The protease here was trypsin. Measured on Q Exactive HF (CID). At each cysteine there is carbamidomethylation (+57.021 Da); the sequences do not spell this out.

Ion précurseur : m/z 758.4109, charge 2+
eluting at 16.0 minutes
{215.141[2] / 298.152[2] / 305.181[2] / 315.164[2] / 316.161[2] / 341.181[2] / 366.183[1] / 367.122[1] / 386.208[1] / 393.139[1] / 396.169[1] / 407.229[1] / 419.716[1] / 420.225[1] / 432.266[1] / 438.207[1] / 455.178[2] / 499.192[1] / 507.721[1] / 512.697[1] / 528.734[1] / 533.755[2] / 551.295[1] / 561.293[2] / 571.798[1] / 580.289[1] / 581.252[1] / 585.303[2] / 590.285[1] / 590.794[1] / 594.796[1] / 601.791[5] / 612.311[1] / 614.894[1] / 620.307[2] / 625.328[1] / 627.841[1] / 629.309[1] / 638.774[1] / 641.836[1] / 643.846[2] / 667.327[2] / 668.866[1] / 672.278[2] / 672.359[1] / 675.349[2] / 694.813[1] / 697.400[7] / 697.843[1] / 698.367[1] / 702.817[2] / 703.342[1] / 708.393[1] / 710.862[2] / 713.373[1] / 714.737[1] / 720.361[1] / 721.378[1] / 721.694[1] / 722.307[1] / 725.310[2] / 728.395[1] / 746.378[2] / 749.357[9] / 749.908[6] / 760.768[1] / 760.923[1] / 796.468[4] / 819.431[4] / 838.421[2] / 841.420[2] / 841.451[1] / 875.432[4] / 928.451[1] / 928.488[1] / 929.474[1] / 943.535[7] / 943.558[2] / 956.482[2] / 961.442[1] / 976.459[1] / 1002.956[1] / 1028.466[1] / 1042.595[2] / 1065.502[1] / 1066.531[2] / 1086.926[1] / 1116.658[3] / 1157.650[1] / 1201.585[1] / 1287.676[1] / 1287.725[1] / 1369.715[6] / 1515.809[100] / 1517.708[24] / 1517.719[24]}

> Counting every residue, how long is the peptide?
13 residues in total.

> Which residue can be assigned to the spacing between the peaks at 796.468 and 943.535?
Measured gap 147.067 versus residue mass 147.068: a match to phenylalanine (F).

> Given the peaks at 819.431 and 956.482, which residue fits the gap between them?
The peaks are 137.051 apart, matching histidine (H) with residue mass 137.059.

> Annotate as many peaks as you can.
697.400: y6
943.535: y8
749.908: p-17^2
1369.715: b12
796.468: y7
819.431: b7
643.846: y11^2
1042.595: y9
956.482: b8
1066.531: b9-18
620.307: b11-17^2
341.181: b3-18
720.361: b6
928.488: a8
703.342: b6-17
1157.650: y10

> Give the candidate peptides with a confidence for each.
TKEDVFVHQTAIK (confidence 99%)

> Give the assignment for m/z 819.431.
The ion at m/z 819.431 is b7, corresponding to the first 7 residues (TKEDVFV), charge 1+.

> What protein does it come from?
Y-box-binding protein 1 (Ybx1, P62960), residues 78 to 90 (other genes whose proteins hold it: 3).

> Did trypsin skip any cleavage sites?
No cut occurred after K2, so the count is 1.